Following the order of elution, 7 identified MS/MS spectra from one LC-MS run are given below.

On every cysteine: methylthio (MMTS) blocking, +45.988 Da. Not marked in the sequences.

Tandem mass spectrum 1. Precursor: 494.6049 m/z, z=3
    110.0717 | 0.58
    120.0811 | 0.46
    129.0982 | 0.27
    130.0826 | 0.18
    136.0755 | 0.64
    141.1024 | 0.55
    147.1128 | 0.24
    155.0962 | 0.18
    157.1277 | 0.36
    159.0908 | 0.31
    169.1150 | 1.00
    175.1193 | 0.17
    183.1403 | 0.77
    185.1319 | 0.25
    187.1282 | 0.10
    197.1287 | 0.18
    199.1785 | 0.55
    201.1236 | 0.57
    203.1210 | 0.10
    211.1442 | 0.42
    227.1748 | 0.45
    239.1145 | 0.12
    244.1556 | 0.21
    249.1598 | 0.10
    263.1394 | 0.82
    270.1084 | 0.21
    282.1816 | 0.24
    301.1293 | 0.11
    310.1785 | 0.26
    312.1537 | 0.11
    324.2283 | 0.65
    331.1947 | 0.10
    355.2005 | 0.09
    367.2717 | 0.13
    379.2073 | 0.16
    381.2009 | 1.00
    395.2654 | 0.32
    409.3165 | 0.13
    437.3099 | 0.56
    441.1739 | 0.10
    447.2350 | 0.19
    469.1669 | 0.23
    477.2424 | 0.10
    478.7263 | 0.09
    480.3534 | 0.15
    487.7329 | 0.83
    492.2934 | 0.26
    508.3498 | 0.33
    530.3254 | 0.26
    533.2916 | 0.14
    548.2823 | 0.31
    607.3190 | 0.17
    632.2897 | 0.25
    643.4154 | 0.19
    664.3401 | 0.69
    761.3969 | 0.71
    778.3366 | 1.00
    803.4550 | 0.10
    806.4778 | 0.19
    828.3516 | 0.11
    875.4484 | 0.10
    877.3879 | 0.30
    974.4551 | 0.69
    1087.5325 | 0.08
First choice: APILLPVDDTHYK, almost certain
Chemical formula: C69H108N16O20 | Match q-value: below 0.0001 | From protein: Fatty acid synthase (FASN, P12276) | Location: 1416-1428 | Organism: Gallus gallus
What each peak is: 110.0717 H immonium | 136.0755 Y immonium | 141.1024 a(2) | 147.1128 y(1) | 282.1816 b(3) | 310.1785 y(2) | 312.1537 int(PVD) | 324.2283 int(PIL) | 367.2717 a(4) | 395.2654 b(4) | 437.3099 int(PILL) | 447.2350 y(3) | 469.1669 int(DDTH) | 478.7263 y(8)-18^2 | 480.3534 a(5) | 487.7329 y(8)^2 | 508.3498 b(5) | 548.2823 y(4) | 778.3366 y(6) | 974.4551 y(8) | 1087.5325 y(9)

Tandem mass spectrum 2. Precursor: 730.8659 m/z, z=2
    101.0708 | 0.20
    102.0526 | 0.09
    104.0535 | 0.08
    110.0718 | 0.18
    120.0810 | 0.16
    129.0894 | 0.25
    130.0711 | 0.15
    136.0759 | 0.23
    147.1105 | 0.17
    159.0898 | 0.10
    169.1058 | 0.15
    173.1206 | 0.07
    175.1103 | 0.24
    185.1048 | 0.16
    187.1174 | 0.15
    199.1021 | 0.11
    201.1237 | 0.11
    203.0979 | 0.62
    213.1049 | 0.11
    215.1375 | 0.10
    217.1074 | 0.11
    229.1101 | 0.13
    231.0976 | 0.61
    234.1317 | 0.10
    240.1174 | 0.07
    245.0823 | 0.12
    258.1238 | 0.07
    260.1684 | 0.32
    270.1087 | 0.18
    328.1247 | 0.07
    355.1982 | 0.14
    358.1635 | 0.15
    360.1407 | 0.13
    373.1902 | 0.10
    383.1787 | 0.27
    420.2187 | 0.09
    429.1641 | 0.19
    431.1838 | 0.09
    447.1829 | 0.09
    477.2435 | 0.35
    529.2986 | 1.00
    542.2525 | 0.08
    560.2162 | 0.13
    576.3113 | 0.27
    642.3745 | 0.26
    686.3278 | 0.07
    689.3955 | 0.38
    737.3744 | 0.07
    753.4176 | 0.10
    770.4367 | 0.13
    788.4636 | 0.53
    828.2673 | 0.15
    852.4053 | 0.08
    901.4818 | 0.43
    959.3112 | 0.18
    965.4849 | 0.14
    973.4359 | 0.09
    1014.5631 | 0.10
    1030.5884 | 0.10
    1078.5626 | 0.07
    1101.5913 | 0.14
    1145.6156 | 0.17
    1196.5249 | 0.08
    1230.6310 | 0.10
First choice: TEESIMQLPGDIK, almost certain
Chemical formula: C62H105N15O23S | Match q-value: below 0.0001 | From protein: Cytoskeleton associated protein 4 (A0A8V0YFA7) | Location: 185-197 | Organism: Gallus gallus
What each peak is: 101.0708 Q immonium | 104.0535 M immonium | 147.1105 y(1) | 231.0976 b(2) | 270.1087 int(PGD) | 360.1407 b(3) | 373.1902 int(IMQ) | 429.1641 b(4)-18 | 529.2986 y(5) | 542.2525 b(5)-18 | 642.3745 y(6) | 753.4176 y(7)-17 | 770.4367 y(7) | 901.4818 y(8) | 1014.5631 y(9) | 1101.5913 y(10) | 1230.6310 y(11)

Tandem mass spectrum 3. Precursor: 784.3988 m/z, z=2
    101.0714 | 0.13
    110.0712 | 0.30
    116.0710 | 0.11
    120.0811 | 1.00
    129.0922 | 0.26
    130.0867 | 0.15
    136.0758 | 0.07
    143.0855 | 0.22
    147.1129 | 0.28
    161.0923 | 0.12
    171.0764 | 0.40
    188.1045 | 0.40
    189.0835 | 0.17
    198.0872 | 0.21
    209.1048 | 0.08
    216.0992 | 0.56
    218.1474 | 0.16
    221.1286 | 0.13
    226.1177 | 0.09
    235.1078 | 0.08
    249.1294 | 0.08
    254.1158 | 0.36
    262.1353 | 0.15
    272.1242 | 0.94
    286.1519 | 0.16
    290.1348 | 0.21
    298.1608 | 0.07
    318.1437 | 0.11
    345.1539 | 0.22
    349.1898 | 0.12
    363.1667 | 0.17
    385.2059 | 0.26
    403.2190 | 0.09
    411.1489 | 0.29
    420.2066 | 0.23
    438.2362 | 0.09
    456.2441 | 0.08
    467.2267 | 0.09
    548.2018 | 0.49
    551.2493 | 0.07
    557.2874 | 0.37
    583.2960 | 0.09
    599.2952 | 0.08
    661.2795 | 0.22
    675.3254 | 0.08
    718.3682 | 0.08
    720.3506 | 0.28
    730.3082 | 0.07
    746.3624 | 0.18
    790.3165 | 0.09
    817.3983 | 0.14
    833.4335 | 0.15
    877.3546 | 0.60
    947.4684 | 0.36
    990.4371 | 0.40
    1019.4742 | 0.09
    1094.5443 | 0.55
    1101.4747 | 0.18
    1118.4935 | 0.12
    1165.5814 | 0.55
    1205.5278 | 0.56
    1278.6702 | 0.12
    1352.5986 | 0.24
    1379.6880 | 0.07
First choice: STTLAFNLYHAMAK, almost certain
Chemical formula: C71H110N18O20S | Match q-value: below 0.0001 | From protein: Serpin H1 (SERPINH1, P13731) | Location: 34-47 | Organism: Gallus gallus
What each peak is: 110.0712 H immonium | 120.0811 F immonium | 130.0867 y(1)-17 | 136.0758 Y immonium | 147.1129 y(1) | 161.0923 a(2) | 171.0764 b(2)-18 | 209.1048 int(HA) | 218.1474 y(2) | 272.1242 b(3)-18 | 290.1348 b(3) | 349.1898 y(3) | 385.2059 b(4)-18 | 403.2190 b(4) | 456.2441 b(5)-18 | 557.2874 y(5) | 583.2960 y(10)^2 | 720.3506 y(6) | 833.4335 y(7) | 947.4684 y(8) | 1094.5443 y(9) | 1165.5814 y(10) | 1278.6702 y(11)
Looks chimeric with: NTFSQLSELHCDK (2+, m/z 784.34): 216.0992 b(2) | 363.1667 b(3) | 661.2795 y(5) | 790.3165 y(6) | 877.3546 y(7) | 990.4371 y(8) | 1118.4935 y(9) | 1205.5278 y(10) | 1352.5986 y(11)

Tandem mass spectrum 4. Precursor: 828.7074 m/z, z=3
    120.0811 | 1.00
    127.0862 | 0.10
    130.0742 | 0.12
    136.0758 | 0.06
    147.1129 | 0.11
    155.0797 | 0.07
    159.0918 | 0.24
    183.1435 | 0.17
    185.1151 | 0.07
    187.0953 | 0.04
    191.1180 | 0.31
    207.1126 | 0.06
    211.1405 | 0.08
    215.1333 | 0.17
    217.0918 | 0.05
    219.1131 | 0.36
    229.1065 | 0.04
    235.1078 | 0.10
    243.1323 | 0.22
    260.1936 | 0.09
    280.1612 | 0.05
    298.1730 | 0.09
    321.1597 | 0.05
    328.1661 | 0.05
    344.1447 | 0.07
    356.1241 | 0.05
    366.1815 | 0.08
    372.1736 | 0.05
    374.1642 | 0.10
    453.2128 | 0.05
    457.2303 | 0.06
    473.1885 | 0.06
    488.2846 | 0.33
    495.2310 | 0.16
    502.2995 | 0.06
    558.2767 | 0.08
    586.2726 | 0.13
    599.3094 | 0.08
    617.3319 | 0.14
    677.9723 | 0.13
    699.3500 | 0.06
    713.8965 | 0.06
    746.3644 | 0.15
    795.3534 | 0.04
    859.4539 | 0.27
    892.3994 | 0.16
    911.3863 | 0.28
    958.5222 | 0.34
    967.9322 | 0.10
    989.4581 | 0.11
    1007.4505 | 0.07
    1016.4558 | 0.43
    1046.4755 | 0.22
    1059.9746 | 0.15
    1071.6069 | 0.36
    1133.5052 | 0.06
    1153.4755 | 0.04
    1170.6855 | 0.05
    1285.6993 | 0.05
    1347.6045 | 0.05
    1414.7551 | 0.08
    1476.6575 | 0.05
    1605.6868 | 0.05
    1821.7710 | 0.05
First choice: YFENGVDVNDWVGPPSNSDGSTK, highly likely
Chemical formula: C108H154N28O40 | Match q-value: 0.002
What each peak is: 120.0811 F immonium | 136.0758 Y immonium | 147.1129 y(1) | 159.0918 y(3)-18^2 | 495.2310 y(10)^2 | 795.3534 y(8) | 892.3994 y(9) | 989.4581 y(10) | 1046.4755 y(11) | 1153.4755 b(10)
Looks chimeric with: LEEDVIVLEDQNLK (2+, m/z 828.94): 243.1323 b(2) | 372.1736 b(3) | 502.2995 y(4) | 586.2726 b(5) | 746.3644 y(6) | 859.4539 y(7) | 958.5222 y(8) | 1071.6069 y(9) | 1285.6993 y(11)

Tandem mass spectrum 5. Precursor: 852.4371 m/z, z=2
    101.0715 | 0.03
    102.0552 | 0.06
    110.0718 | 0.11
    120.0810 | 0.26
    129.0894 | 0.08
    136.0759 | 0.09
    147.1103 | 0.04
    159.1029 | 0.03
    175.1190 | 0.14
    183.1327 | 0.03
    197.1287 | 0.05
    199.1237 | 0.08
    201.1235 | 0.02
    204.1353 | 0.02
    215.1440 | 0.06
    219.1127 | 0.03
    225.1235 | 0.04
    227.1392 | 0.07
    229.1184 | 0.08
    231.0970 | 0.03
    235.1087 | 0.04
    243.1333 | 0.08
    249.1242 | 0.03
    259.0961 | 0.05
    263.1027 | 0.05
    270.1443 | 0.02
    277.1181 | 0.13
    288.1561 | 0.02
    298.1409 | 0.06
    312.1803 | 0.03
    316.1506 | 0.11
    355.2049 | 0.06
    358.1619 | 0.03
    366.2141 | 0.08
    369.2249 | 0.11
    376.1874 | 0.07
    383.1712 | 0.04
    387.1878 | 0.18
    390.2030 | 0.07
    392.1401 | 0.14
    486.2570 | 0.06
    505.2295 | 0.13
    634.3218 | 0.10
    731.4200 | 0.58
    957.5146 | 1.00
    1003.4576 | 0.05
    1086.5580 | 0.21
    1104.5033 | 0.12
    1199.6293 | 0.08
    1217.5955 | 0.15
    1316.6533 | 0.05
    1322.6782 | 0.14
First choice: LDFELEPEPPPAPPR, almost certain
Chemical formula: C79H118N18O24 | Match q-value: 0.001 | From protein: Serine/threonine-protein kinase N2 (PKN2, E1BYS6) | Location: 621-635 | Organism: Gallus gallus
What each peak is: 102.0552 E immonium | 120.0810 F immonium | 175.1190 y(1) | 201.1235 a(2) | 225.1235 int(EL-18) | 229.1184 b(2) | 235.1087 int(DF-28) | 243.1333 int(EL) | 249.1242 int(FE-28) | 263.1027 int(DF) | 277.1181 int(FE) | 366.2141 y(7)^2 | 369.2249 y(3) | 376.1874 b(3) | 390.2030 int(FEL) | 505.2295 b(4) | 731.4200 y(7) | 957.5146 y(9) | 1086.5580 y(10)

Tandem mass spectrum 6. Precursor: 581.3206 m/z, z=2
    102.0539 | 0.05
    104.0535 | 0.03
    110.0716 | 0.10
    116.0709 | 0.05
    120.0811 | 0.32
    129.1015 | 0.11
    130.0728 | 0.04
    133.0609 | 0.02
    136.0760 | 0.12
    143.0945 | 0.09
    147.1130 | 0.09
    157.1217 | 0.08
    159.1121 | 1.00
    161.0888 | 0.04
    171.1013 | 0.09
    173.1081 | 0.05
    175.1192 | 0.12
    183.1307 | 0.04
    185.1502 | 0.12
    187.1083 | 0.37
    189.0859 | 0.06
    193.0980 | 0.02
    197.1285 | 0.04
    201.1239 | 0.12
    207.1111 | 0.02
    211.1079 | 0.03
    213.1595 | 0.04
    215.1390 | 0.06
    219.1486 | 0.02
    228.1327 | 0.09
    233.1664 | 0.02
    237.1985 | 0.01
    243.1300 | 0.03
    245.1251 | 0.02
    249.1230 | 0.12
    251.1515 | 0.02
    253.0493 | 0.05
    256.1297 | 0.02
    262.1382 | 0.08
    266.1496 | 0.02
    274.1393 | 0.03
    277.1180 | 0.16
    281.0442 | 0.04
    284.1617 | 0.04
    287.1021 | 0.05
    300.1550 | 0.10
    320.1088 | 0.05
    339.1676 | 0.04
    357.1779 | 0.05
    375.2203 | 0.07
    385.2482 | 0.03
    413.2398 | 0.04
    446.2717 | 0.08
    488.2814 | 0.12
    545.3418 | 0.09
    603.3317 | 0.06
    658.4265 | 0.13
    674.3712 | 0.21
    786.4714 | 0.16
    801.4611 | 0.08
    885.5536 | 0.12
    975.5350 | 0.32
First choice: SVSTIADLLDK, almost certain
Chemical formula: C50H88N12O19 | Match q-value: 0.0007 | From protein: Peroxisomal multifunctional enzyme type 2 (HSD17B4, O42484) | Location: 425-435 | Organism: Gallus gallus
What each peak is: 129.1015 y(1)-18 | 147.1130 y(1) | 159.1121 a(2) | 187.1083 b(2) | 256.1297 b(3)-18 | 262.1382 y(2) | 274.1393 b(3) | 300.1550 int(IAD) | 357.1779 b(4)-18 | 375.2203 y(3) | 413.2398 int(IADL) | 603.3317 y(5) | 674.3712 y(6) | 975.5350 y(9)

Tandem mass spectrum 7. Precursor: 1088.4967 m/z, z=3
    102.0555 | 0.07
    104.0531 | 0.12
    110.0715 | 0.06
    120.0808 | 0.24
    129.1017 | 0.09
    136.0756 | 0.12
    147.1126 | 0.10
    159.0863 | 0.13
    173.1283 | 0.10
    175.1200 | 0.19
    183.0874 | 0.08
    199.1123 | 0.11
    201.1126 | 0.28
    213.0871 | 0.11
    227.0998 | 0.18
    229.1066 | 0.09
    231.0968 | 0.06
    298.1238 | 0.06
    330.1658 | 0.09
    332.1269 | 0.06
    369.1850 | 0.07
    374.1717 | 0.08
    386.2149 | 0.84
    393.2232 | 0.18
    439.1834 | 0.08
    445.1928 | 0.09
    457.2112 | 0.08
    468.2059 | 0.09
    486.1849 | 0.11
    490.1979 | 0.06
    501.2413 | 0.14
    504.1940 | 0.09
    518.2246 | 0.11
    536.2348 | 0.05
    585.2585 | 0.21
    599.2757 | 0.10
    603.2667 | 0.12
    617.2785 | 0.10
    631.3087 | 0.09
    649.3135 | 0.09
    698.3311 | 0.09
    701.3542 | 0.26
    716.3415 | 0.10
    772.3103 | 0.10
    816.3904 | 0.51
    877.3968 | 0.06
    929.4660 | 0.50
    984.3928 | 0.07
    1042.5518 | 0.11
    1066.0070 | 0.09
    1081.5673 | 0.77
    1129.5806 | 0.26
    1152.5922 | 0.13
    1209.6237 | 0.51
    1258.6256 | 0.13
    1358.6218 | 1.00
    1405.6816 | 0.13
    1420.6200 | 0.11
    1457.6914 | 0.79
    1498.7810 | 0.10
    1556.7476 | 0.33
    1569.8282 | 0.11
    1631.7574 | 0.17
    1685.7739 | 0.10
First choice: SLGYDLPMVEEGEPDPEFESILDTVDPNR, highly likely
Chemical formula: C142H215N33O53S | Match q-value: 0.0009 | From protein: Spectrin alpha chain, non-erythrocytic 1 (SPTAN1, P07751) | Location: 2359-2387 | Organism: Gallus gallus
What each peak is: 102.0555 E immonium | 104.0531 M immonium | 120.0808 F immonium | 136.0756 Y immonium | 173.1283 a(2) | 175.1200 y(1) | 330.1658 int(ESI) | 369.1850 y(3)-17 | 374.1717 int(PEF) | 386.2149 y(3) | 439.1834 int(EPDP) | 457.2112 int(DLPM) | 501.2413 y(4) | 518.2246 b(5)-18 | 536.2348 b(5) | 631.3087 b(6)-18 | 649.3135 b(6) | 701.3542 y(6) | 816.3904 y(7) | 877.3968 b(8) | 929.4660 y(8) | 1042.5518 y(9) | 1129.5806 y(10) | 1258.6256 y(11) | 1405.6816 y(12) | 1420.6200 b(13)

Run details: Origin (species): Gallus gallus. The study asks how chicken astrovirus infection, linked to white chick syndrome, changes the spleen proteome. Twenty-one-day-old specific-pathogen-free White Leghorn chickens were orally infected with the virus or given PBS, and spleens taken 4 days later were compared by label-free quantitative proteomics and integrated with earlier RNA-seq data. Experimental condition: strain: specific-pathogen-free White Leghorn; material: spleen; time: 4 days post-infection. Digestion protease: trypsin. The mass spectrometer was Q Exactive.